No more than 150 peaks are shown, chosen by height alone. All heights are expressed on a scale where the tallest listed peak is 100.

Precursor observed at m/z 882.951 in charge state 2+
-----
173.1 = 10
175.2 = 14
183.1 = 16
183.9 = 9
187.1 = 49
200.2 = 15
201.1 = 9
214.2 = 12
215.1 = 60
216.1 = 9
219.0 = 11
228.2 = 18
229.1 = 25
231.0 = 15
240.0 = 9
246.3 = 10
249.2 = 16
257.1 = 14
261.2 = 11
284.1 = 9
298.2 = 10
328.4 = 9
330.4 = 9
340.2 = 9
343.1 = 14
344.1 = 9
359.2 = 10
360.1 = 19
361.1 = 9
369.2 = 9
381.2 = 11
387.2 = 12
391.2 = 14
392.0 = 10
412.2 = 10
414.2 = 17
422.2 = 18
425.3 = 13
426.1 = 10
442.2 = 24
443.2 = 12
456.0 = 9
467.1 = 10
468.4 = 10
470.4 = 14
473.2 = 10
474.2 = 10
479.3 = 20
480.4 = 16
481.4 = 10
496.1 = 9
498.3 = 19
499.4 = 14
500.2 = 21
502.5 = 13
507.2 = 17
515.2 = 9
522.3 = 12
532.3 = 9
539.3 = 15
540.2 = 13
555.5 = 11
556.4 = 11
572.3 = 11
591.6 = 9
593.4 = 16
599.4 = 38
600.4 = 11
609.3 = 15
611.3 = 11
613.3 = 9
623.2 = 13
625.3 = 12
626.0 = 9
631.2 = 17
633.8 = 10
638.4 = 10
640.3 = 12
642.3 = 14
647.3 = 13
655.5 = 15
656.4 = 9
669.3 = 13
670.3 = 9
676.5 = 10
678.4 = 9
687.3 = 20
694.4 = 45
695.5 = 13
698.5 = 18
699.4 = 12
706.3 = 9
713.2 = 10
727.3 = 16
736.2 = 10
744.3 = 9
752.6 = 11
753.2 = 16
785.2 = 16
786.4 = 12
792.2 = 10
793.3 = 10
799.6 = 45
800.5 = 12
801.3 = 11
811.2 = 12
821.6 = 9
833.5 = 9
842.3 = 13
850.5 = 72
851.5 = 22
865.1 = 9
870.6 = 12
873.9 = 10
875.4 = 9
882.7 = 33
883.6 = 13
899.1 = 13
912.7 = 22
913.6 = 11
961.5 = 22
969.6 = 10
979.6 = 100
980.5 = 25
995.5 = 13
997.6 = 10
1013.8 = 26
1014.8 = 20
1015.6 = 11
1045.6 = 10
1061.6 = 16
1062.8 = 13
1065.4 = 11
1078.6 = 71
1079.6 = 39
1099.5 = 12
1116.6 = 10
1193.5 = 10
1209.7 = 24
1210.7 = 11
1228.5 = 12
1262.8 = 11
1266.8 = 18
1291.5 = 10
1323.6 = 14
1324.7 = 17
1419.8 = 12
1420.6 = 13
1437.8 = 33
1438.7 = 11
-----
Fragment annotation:
422.2 y3 +FQK
479.3 y4 +G
593.4 y5 +N
694.4 y6 +T
850.5 y8 +GV
979.6 y9 +E
1078.6 y10 +V
1209.7 y11 +M
1323.6 y12 +N
1437.8 y13 +N
215.1 b2 +TL
442.2 b4 +IN
556.4 b5 +N
687.3 b6 +M
257.1 y2-H2O
961.5 y9-H2O
1061.6 y10-NH3
1420.6 y13-NH3
425.3 b4-NH3
539.3 b5-NH3
669.3 b6-H2O
187.1 a2
873.9 parent-H2O++
695.5 y6 M+1
851.5 y8 M+1
980.5 y9 M+1
1079.6 y10 M+1
1210.7 y11 M+1
1438.7 y13 M+1
Proposed peptide: TLINNMVEGVTNGFQK - firm
Modified residues: none; Intensity explained: 34%; Cleavages seen: 11 of 15; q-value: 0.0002; Protein match: Large ribosomal subunit protein uL6 (rplF, B8I7Z4); Residues: 71-86; Observed mass: 1763.887 Da; Stretches of unproven order: T1-L2, G9-V10, F14-K16

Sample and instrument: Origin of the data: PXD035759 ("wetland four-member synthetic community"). Sample conditions: organism: Ruminiclostridium cellulolyticum + Desulfovibrio vulgaris + Methanospirillum hungatei + Methanosaeta concilii; strain: H10 + Hildenborough + JF-1 + GP6; material: cells (quad-culture cell pellet); medium: modified VM medium with 10 g/L cellulose. Enzyme: trypsin. Acquisition details: instrument LTQ Orbitrap Elite, fragmentation HCD. The fragment scans are low resolution (about ±0.5 m/z).